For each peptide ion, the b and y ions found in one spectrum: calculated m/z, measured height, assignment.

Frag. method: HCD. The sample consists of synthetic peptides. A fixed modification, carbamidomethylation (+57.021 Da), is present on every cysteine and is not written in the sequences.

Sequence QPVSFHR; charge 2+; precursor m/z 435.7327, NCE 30
    175.12 / 51 "y1"
    273.64 / 20 "y4^2+"
    312.18 / 40 "y2"
    323.18 / 6 "y5^2+"
    371.70 / 10 "y6^2+"
    459.25 / 34 "y3"
    546.28 / 100 "y4"
    645.35 / 83 "y5"
    696.35 / 2 "b6"
    742.40 / 5 "y6"

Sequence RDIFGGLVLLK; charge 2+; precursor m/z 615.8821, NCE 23
    147.11 / 63 "y1"
    260.20 / 67 "y2"
    272.14 / 12 "b2"
    373.28 / 39 "y3"
    429.75 / 42 "b8^2+"
    472.35 / 3 "y4"
    486.29 / 56 "b9^2+"
    542.83 / 20 "b10^2+"
    646.33 / 7 "b6"
    759.41 / 27 "b7"
    858.48 / 80 "b8"
    959.63 / 7 "y9"
    971.57 / 100 "b9"
    1074.66 / 3 "y10"
    1084.65 / 74 "b10"

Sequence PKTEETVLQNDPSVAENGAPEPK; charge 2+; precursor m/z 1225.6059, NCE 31
    226.15 / 16 "b2"
    244.17 / 42 "y2"
    327.20 / 5 "b3"
    456.25 / 7 "b4"
    470.26 / 46 "y4"
    541.30 / 5 "y5"
    585.29 / 13 "b5"
    598.32 / 11 "y6"
    686.34 / 14 "b6"
    712.36 / 15 "y7"
    785.40 / 40 "b7"
    841.41 / 12 "y8"
    898.49 / 36 "b8"
    912.44 / 19 "y9"
    1026.55 / 30 "b9"
    1104.03 / 7 "b21^2+"
    1140.59 / 13 "b10"
    1195.60 / 100 "y12"
    1255.62 / 52 "b11"
    1310.62 / 13 "y13"
    1424.67 / 34 "y14"
    1552.72 / 22 "y15"
    1609.81 / 6 "b15"
    1665.81 / 35 "y16"
    1764.88 / 6 "y17"
    1865.92 / 8 "y18"
    1980.95 / 15 "b19"

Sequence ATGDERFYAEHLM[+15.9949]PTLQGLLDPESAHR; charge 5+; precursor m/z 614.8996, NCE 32
    173.09 / 16 "b2"
    175.12 / 11 "y1"
    235.63 / 1 "y4^2+"
    312.18 / 4 "y2"
    348.67 / 69 "y6^2+"
    383.21 / 5 "y3"
    406.19 / 13 "y7^2+"
    462.73 / 5 "y8^2+"
    470.25 / 28 "y4"
    547.78 / 3 "y10^2+"
    579.26 / 4 "b15^3+"
    599.29 / 16 "y5"
    616.96 / 1 "b16^3+"
    630.28 / 2 "b6"
    639.28 / 5 "b11^2+"
    668.35 / 2 "y12^2+"
    678.65 / 3 "b18^3+"
    695.82 / 5 "b12^2+"
    696.34 / 100 "y6"
    765.38 / 1 "y20^3+"
    769.34 / 20 "b13^2+"
    811.37 / 28 "y7"
    814.40 / 2 "y21^3+"
    868.39 / 7 "b15^2+"
    909.45 / 2 "y23^3+"
    924.45 / 12 "y8"
    924.93 / 4 "b16^2+"
    988.96 / 4 "b17^2+"
    1011.45 / 2 "b9"
    1017.47 / 6 "b18^2+"
    1094.56 / 3 "y10"
    1140.50 / 2 "b10"
    1390.64 / 1 "b12"

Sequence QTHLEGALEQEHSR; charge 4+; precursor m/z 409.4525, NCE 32
    175.12 / 31 "y1"
    200.11 / 23 "y3^2+"
    230.11 / 3 "b2"
    262.15 / 65 "y2"
    264.63 / 6 "y4^2+"
    300.15 / 9 "y7^3+"
    328.66 / 12 "y5^2+"
    367.17 / 13 "b3"
    369.18 / 1 "b7^2+"
    393.18 / 38 "y6^2+"
    399.21 / 90 "y3"
    449.72 / 49 "y7^2+"
    469.23 / 4 "y12^3+"
    480.26 / 3 "b4"
    485.24 / 9 "y8^2+"
    502.91 / 3 "y13^3+"
    513.75 / 21 "y9^2+"
    528.25 / 83 "y4"
    578.27 / 6 "y10^2+"
    609.30 / 6 "b5"
    634.82 / 4 "y11^2+"
    656.31 / 100 "y5"
    737.36 / 4 "b7"
    785.35 / 76 "y6"
    850.44 / 3 "b8"
    898.44 / 15 "y7"
    969.47 / 1 "y8"
    1026.50 / 6 "y9"

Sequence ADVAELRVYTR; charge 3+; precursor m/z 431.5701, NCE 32
    175.12 / 15 "y1"
    187.07 / 15 "b2"
    276.17 / 2 "y2"
    286.14 / 4 "b3"
    347.70 / 2 "y5^2+"
    404.25 / 43 "y6^2+"
    439.23 / 5 "y3"
    468.77 / 20 "y7^2+"
    504.29 / 89 "y8^2+"
    538.30 / 8 "y4"
    553.82 / 100 "y9^2+"
    611.33 / 50 "y10^2+"

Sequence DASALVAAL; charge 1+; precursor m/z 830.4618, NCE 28
    187.07 / 1 "b2"
    203.14 / 6 "y2"
    274.10 / 4 "b3"
    274.18 / 3 "y3"
    345.14 / 52 "b4"
    373.24 / 5 "y4"
    458.22 / 100 "b5"
    486.33 / 2 "y5"
    557.29 / 54 "b6"
    628.33 / 44 "b7"
    699.37 / 22 "b8"

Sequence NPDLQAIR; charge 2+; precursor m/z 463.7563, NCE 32
    175.12 / 45 "y1"
    212.10 / 17 "b2"
    288.20 / 21 "y2"
    300.70 / 1 "y5^2+"
    327.13 / 5 "b3"
    359.24 / 80 "y3"
    406.73 / 52 "y7^2+"
    440.21 / 3 "b4"
    487.30 / 53 "y4"
    600.38 / 100 "y5"
    715.41 / 64 "y6"
    812.46 / 10 "y7"

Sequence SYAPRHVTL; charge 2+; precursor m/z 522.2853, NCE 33
    132.10 / 9 "y1"
    233.15 / 46 "y2"
    251.10 / 91 "b2"
    322.14 / 15 "b3"
    356.68 / 26 "b6^2+"
    361.72 / 16 "y6^2+"
    397.24 / 21 "y7^2+"
    406.21 / 20 "b7^2+"
    456.74 / 21 "b8^2+"
    469.28 / 4 "y4"
    478.77 / 5 "y8^2+"
    575.29 / 16 "b5"
    625.38 / 6 "y5"
    712.35 / 67 "b6"
    722.43 / 100 "y6"
    793.47 / 76 "y7"
    811.42 / 24 "b7"
    912.47 / 3 "b8"
    956.53 / 3 "y8"

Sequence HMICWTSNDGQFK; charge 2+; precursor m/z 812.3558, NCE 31
    147.11 / 11 "y1"
    269.11 / 100 "b2"
    294.18 / 24 "y2"
    382.19 / 25 "b3"
    422.24 / 2 "y3"
    479.26 / 33 "y4"
    542.22 / 13 "b4"
    573.23 / 1 "b9^2+"
    594.29 / 9 "y5"
    601.74 / 1 "b10^2+"
    708.33 / 8 "y6"
    728.30 / 7 "b5"
    795.36 / 16 "y7"
    829.35 / 4 "b6"
    896.41 / 17 "y8"
    916.38 / 2 "b7"
    1030.42 / 2 "b8"
    1082.49 / 12 "y9"
    1145.45 / 5 "b9"
    1202.47 / 3 "b10"
    1242.52 / 19 "y10"
    1330.53 / 5 "b11"
    1355.60 / 24 "y11"
    1486.65 / 7 "y12"

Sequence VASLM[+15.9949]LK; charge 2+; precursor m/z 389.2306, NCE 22
    147.11 / 2 "y1"
    171.11 / 37 "b2"
    258.14 / 2 "b3"
    260.20 / 2 "y2"
    304.18 / 2 "y5^2+"
    339.70 / 2 "y6^2+"
    407.23 / 4 "y3"
    520.32 / 5 "y4"
    607.35 / 100 "y5"
    678.39 / 55 "y6"

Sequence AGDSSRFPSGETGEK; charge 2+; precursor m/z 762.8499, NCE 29
    129.07 / 1 "b2"
    147.11 / 34 "y1"
    244.09 / 2 "b3"
    276.16 / 9 "y2"
    331.12 / 2 "b4"
    333.18 / 23 "y3"
    434.22 / 46 "y4"
    546.24 / 6 "b11^2+"
    563.27 / 2 "y5"
    574.26 / 18 "b6"
    596.77 / 2 "b12^2+"
    597.79 / 2 "y11^2+"
    620.29 / 6 "y6"
    625.28 / 8 "b13^2+"
    641.31 / 100 "y12^2+"
    689.80 / 8 "b14^2+"
    698.82 / 11 "y13^2+"
    707.32 / 5 "y7"
    721.33 / 23 "b7"
    727.33 / 8 "y14^2+"
    804.37 / 34 "y8"
    905.41 / 11 "b9"
    951.44 / 16 "y9"
    962.43 / 8 "b10"
    1091.48 / 51 "b11"
    1192.52 / 12 "b12"
    1249.54 / 18 "b13"
    1378.59 / 40 "b14"

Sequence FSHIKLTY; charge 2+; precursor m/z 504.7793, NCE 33
    182.08 / 100 "y1"
    235.11 / 12 "b2"
    283.13 / 52 "y2"
    363.72 / 4 "b6^2+"
    372.17 / 67 "b3"
    387.73 / 98 "y6^2+"
    396.21 / 4 "y3"
    414.24 / 13 "b7^2+"
    431.25 / 53 "y7^2+"
    485.25 / 29 "b4"
    524.31 / 32 "y4"
    613.35 / 13 "b5"
    637.39 / 31 "y5"
    726.43 / 21 "b6"
    774.45 / 18 "y6"
    827.48 / 9 "b7"
    861.48 / 6 "y7"

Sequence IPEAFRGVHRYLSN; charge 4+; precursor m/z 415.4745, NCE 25
    133.06 / 5 "y1"
    220.09 / 2 "y2"
    411.22 / 1 "b4"
    442.91 / 4 "b11^3+"
    483.58 / 2 "y12^3+"
    509.61 / 2 "b13^3+"
    515.94 / 100 "y13^3+"
    624.83 / 1 "y10^2+"
    652.34 / 3 "y5"
    660.35 / 12 "y11^2+"
    663.86 / 2 "b11^2+"
    724.87 / 12 "y12^2+"